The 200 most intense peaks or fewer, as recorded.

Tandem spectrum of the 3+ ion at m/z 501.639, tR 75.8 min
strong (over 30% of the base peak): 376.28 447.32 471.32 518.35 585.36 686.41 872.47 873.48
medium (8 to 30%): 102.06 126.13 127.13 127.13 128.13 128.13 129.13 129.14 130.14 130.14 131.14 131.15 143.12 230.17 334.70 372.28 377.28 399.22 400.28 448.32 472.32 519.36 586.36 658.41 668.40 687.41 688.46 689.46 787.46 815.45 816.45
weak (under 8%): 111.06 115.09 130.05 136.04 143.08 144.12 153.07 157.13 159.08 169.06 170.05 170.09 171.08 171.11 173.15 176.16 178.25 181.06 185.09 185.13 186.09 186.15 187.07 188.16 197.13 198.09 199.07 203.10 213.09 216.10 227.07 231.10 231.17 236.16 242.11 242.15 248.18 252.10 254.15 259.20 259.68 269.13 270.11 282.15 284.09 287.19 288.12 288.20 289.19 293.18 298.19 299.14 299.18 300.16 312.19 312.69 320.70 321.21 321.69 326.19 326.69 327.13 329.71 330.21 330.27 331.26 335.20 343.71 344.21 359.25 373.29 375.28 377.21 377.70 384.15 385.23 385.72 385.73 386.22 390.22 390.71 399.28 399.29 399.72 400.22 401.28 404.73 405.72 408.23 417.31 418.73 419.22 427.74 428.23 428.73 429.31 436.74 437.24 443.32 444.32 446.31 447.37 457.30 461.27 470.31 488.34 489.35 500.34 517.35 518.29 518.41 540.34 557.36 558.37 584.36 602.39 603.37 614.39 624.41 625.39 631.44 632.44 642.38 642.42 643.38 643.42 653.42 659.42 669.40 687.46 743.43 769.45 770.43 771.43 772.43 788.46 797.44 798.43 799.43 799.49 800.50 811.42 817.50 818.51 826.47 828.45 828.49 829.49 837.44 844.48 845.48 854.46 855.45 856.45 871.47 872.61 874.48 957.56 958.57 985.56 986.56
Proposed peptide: (tmt)-GLANTEGLAAK(tmt)
P(correct): 0.99
PTMs: a TMT 6/10/11-plex tag on the N-terminus and a TMT 6/10/11-plex tag on K11
Theoretical neutral mass: 1501.8870 Da
Matched intensity: 86%
Source protein: Uncharacterized protein (Dhaf_3720, B8FRH6)
Position in protein: 81-91
Organism: Desulfitobacterium hafniense
Neutral mass: 1501.895 Da
Assigned peaks: 102.06 [immonium E] | 115.09 [internal AA-CO] | 126.13 [tag reporter] | 127.13 [tag reporter] | 127.13 [tag reporter] | 128.13 [tag reporter] | 128.13 [tag reporter] | 129.13 [tag reporter] | 129.14 [tag reporter] | 130.14 [tag reporter] | 130.14 [tag reporter] | 131.14 [tag reporter] | 131.15 [tag reporter] | 143.08 [internal AA] | 143.12 [internal GL-CO] | 144.12 [internal GL-CO 13C] | 157.13 [internal LA-CO] | 159.08 [internal EG-CO] | 169.06 [internal EG-H2O] | 171.11 [internal GL] | 185.13 [internal LA] | 186.09 [internal AN] | 187.07 [internal EG] | 198.09 [internal NT-H2O] | 203.10 [internal TE-CO] | 213.09 [internal TE-H2O] | 216.10 [internal NT] | 230.17 [whole tag] | 231.10 [internal TE] | 231.17 [whole tag 13C] | 242.15 [internal GLA] | 259.20 [a1] | 259.68 [y3^2+] | 270.11 [internal TEG-H2O] | 282.15 [internal EGL-H2O] | 287.19 [b1] | 288.12 [internal TEG] | 288.20 [b1 13C] | 300.16 [internal EGL] | 359.25 [y1-NH3] | 372.28 [a2] | 373.29 [a2 13C] | 376.28 [y1] | 377.28 [y1 13C] | 400.28 [b2] | 401.28 [b2 13C] | 429.31 [y2-H2O] | 443.32 [a3] | 444.32 [a3 13C] | 447.32 [y2] | 448.32 [y2 13C] | 471.32 [b3] | 472.32 [b3 13C] | 500.34 [y3-H2O] | 518.35 [y3] | 519.36 [y3 13C] | 557.36 [a4] | 558.37 [a4 13C] | 585.36 [b4] | 586.36 [b4 13C] | 631.44 [y4] | 632.44 [y4 13C] | 658.41 [a5] | 659.42 [a5 13C] | 668.40 [b5-H2O] | 669.40 [b5-H2O 13C] | 686.41 [b5] | 687.41 [b5 13C] | 688.46 [y5] | 689.46 [y5 13C] | 787.46 [a6] | 788.46 [a6 13C] | 797.44 [b6-H2O] | 799.49 [y6-H2O] | 800.50 [y6-H2O 13C] | 815.45 [b6] | 816.45 [b6 13C] | 817.50 [y6] | 818.51 [y6 13C] | 844.48 [a7] | 845.48 [a7 13C] | 854.46 [b7-H2O] | 855.45 [b7-NH3] | 856.45 [b7-NH3 13C] | 872.47 [b7] | 873.48 [b7 13C] | 874.48 [b7 13C2] | 957.56 [a8] | 958.57 [a8 13C] | 985.56 [b8] | 986.56 [b8 13C]

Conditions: Organism(s): Desulfitobacterium hafniense DCB-2. Sample details: strain: DCB-2; material: cells; extract: OFF-Gel peptide fraction; fraction: 03. Proteolysis was carried out with trypsin. Recorded with HCD fragmentation (instrument: Orbitrap Fusion Lumos).